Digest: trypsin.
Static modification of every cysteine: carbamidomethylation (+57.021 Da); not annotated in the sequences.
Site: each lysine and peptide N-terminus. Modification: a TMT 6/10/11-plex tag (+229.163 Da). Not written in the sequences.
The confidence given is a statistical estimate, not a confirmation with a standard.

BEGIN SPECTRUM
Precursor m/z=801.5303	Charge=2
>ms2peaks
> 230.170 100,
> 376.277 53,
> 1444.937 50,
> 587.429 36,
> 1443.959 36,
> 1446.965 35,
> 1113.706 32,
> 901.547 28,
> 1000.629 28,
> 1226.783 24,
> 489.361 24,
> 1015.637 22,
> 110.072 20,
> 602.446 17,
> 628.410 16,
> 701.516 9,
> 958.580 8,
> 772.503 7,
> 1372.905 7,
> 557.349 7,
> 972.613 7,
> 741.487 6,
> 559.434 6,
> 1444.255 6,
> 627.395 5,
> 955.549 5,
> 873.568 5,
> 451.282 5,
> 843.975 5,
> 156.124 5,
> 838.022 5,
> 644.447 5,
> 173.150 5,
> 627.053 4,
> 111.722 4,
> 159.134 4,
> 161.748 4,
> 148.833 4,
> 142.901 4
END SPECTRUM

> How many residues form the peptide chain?
Its length is 8 residues.

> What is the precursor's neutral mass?
1601.046 Da; that is (m/z − 1.00728) times 2.

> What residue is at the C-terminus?
K = lysine.

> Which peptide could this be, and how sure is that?
KGQEVLIK (confident)

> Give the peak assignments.
230.17 = whole tag, 376.28 = y_1+, 451.28 = b_4++, 489.36 = y_2+, 557.35 = b_6++, 559.43 = a_1+, 587.43 = b_1+, 602.45 = y_3+, 644.45 = b_2+, 701.52 = y_4+, 772.50 = b_3+, 901.55 = b_4+, 1000.63 = b_5+, 1015.64 = y_7+, 1113.71 = b_6+, 1226.78 = b_7+

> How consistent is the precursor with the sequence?
The calculated m/z equals 801.5315; accordingly, the error equals -1.5 ppm.

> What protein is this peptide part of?
Acyl-CoA dehydrogenase family member 11 (ACAD11, Q709F0), residues 378 to 385.

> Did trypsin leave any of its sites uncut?
It contains 1, located after K1.

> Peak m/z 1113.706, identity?
The ion observed at m/z 1113.706 is b_6+. It represents the first 6 residues (KGQEVL), charge 1+.